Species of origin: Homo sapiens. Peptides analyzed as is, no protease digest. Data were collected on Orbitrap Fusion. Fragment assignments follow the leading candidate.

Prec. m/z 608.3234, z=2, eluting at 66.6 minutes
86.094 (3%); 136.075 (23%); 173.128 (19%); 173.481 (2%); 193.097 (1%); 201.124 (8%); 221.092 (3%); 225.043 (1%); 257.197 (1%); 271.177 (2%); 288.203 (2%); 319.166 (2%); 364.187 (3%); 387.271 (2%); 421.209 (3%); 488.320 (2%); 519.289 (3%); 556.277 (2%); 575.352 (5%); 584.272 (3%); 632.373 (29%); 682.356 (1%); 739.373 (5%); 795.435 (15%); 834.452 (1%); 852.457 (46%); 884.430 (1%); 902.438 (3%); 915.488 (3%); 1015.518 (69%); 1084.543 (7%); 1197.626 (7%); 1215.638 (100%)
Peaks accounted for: y2 288.203, y3 387.271, y4 488.320, y5 575.352, y6 632.373, y7 795.435, y8 852.457, y9 1015.518, b2 201.124, b3 364.187, b4 421.209, b5 584.272, b10 1084.543, y2-NH3 271.177, y8-H2O 834.452, a2 173.128, a5 556.277, precursor 1215.638, int(YG-CO) 193.097, int(YG) 221.092, imm(Y) 136.075
Assignment: SLYGYGSTVRL, probability 99%
PTMs: none | Molecular formula: C55H86N14O17 | Calculated monoisotopic mass: 1214.6295 Da | Error: +2.2 ppm | Cleavages seen: 9 of 10 | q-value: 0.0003 | Precursor neutral mass: 1214.632 Da | Order not fixed by the main ion series: S1-L2